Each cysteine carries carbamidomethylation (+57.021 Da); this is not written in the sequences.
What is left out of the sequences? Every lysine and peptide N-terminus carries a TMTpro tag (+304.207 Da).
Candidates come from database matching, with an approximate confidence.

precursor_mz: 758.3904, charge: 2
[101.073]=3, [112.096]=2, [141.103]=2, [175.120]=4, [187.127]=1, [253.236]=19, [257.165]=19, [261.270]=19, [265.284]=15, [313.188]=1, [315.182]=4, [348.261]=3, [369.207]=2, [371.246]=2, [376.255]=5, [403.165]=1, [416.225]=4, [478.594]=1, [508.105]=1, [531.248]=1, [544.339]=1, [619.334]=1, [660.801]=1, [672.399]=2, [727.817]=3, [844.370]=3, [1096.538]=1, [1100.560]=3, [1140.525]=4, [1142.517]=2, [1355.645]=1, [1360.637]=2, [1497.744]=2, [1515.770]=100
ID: APAQPSEDGPSR (0.90)
Modifications: only the fixed ones
Elemental formula: C57[13C]7H103N17[15N]2O23
Theoretical neutral mass: 1514.7650 Da
Precursor error: +0.8 ppm
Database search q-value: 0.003
Protein: Eukaryotic translation initiation factor 4B (Eif4b, G3IH96)
Position in protein: 518-529
Residues the ladder does not order: P2-A3, P5-E7, G9-S11
Matched peaks: 175.120 is y1+ | 348.261 is a1+ | 376.255 is b1+ | 416.225 is y4+ | 531.248 is y5+ | 544.339 is b3+ | 672.399 is b4+ | 844.370 is y8+ | 1100.560 is b8+ | 1140.525 is y11+ | 1515.770 is p+

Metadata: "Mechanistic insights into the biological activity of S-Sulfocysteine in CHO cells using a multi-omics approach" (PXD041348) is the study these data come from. The origin of the sample is Cricetulus griseus. Sample conditions: run type: fraction series; strain: CHO-K1 GS; material: cells; extract: tryptic peptides, high pH reversed-phase fraction; fraction: fraction 1. enzyme=trypsin. MS used: timsTOF Pro.